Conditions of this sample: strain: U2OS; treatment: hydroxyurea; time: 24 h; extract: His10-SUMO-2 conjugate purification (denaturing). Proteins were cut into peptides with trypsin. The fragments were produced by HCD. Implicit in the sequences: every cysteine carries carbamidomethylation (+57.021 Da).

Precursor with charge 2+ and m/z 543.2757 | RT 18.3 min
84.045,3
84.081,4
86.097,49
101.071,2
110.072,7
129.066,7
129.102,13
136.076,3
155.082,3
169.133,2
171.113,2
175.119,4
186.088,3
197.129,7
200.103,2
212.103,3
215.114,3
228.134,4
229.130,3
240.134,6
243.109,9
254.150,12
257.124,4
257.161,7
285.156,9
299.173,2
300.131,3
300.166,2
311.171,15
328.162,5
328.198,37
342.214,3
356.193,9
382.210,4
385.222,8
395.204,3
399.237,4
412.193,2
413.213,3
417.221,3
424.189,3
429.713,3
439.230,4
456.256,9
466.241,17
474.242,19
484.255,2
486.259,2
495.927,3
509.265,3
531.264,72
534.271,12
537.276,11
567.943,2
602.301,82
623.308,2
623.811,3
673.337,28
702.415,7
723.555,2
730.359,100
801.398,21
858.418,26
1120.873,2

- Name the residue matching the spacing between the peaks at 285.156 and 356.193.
  A residue mass of 71.037, that of alanine (A), matches the observed gap of 71.037.

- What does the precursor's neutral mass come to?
  1084.537 Da = 2 × (m/z − 1.00728).

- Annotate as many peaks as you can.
  86.097 = imm L/I | 101.071 = internal-GA-CO | 129.066 = internal-GA | 171.113 = internal-GL | 175.119 = y1 | 186.088 = internal-GAG | 200.103 = internal-AGA | 215.114 = y2-NH3 | 228.134 = b3 | 243.109 = internal-AGGG | 257.124 = internal-GAGA | 257.161 = a4 | 285.156 = b4 | 299.173 = internal-GLGA | 328.198 = a5 | 356.193 = b5 | 385.222 = a6 | 395.204 = b6-H2O | 413.213 = b6 | 417.221 = y5 | 429.713 = y12²⁺ | 456.256 = a7 | 466.241 = b7-H2O | 474.242 = y6 | 484.255 = b7 | 486.259 = y13²⁺ | 531.264 = y7 | 534.271 = precursor-H2O²⁺ | 537.276 = b8-H2O | 602.301 = y8 | 673.337 = y9 | 730.359 = y10 | 801.398 = y11 | 858.418 = y12

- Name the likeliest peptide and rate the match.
  GGLGAGAAGGGGAGR
Reliability: high

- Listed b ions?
  b3, b4, b5, b6 and b7.

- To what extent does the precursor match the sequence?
  Compared with the calculated m/z (543.2760), the error amounts to -0.5 ppm.

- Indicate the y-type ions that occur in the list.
  y1, y5, y6, y7, y8, y9, y10, y11, y12 and y13.

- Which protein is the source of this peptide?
  Autism susceptibility gene 2 protein (AUTS2, Q8WXX7), residues 28 to 42.